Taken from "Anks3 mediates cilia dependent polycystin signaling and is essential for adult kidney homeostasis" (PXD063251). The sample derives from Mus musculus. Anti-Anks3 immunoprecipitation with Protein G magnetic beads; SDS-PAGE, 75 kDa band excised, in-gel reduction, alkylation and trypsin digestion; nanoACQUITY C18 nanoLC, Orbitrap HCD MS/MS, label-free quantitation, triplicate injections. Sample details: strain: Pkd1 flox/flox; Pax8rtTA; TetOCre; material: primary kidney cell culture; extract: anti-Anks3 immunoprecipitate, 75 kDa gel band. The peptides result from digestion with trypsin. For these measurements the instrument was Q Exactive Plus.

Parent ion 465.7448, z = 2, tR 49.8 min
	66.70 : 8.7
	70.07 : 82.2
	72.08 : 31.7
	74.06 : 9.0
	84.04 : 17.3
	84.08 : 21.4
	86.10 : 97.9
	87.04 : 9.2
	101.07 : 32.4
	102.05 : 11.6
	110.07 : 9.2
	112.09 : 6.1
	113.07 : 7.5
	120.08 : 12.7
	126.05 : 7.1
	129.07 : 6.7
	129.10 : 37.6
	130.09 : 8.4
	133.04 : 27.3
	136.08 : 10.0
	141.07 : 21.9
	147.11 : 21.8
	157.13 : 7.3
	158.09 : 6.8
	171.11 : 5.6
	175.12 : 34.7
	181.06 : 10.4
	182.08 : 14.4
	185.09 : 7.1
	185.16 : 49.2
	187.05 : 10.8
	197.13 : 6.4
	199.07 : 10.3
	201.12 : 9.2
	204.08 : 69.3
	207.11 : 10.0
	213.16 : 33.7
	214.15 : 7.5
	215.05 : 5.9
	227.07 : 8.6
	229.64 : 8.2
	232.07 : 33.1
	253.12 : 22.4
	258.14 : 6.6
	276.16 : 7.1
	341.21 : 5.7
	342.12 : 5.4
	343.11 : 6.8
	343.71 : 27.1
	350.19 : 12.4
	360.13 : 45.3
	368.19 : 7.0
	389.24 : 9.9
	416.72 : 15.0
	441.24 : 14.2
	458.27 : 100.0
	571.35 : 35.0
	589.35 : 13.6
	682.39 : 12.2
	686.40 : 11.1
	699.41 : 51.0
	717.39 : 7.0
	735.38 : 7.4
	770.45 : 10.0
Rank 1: C[+57.0215]AQLPSVR
Confidence in the match: secure
Mods: carbamidomethylation on C1
Molecular formula: C38H67N13O12S
Calculated monoisotopic mass: 929.4753 Da
Explained intensity: 58%
Backbone bonds with an ion: 5 of 7
Source protein: tRNA-dihydrouridine(47) synthase [NAD(P)(+)]-like (Dus3l, Q91XI1)
Protein positions: 189-196
Protein's organism: Mus musculus
Measured neutral mass: 929.475 Da
Order not fixed by the main ion series: P5-V7
Peak identities:
458.27  y4
86.10  Imm-L/I
70.07  Imm-P
204.08  a2
699.41  y6
360.13  b3
571.35  y5
175.12  y1
232.07  b2
101.07  Imm-Q
72.08  Imm-V
133.04  a1
84.04  Imm-Q-NH3
441.24  y4-NH3
682.39  y6-NH3
770.45  y7
229.64  y4(2+)
185.09  int PS
158.09  y1-NH3
343.11  b3-NH3
112.09  Imm-R-NH3
341.21  y6-H2O(2+)
342.12  b3-H2O